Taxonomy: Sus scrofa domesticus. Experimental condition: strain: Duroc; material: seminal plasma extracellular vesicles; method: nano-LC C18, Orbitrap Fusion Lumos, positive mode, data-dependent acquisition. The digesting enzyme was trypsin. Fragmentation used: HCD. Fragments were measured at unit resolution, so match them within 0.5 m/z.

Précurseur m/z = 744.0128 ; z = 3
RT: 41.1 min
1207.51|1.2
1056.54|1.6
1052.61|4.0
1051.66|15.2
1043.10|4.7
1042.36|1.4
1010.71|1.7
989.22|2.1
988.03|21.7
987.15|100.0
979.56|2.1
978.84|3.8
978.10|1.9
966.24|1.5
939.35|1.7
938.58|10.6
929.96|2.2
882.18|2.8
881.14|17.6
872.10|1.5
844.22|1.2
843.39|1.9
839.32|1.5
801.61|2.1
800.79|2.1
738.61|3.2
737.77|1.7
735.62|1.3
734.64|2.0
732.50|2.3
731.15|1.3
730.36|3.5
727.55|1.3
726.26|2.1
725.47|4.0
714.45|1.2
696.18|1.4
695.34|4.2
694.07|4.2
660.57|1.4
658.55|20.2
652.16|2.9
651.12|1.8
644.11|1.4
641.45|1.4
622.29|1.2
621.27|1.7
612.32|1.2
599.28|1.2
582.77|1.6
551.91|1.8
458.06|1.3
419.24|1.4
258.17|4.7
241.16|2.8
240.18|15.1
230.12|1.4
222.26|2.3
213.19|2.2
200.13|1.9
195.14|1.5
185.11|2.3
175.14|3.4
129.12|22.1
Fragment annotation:
ion	m/z
y1+ +R	175.14
y5+	730.36
y10++	694.07
y12++ +DV	800.79
y13++ +C(cam)	881.14
y14++ +D	938.58
y15++ +P	987.15
y15+++	658.55
y16++ +E	1051.66
b2-H2O+	240.18
Shortlist:
#1 KEPDC(cam)DVYRSHLFFC(cam)TR (confident)
PTMs: carbamidomethylation on C5 and carbamidomethylation on C15
Chemical formula: C97H144N28O29S2
Theoretical neutral mass: 2229.0095 Da
Bonds covered: 8 of 16
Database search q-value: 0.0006
Residues whose order the peaks leave open: D6-V7, Y8-L12, F13-T16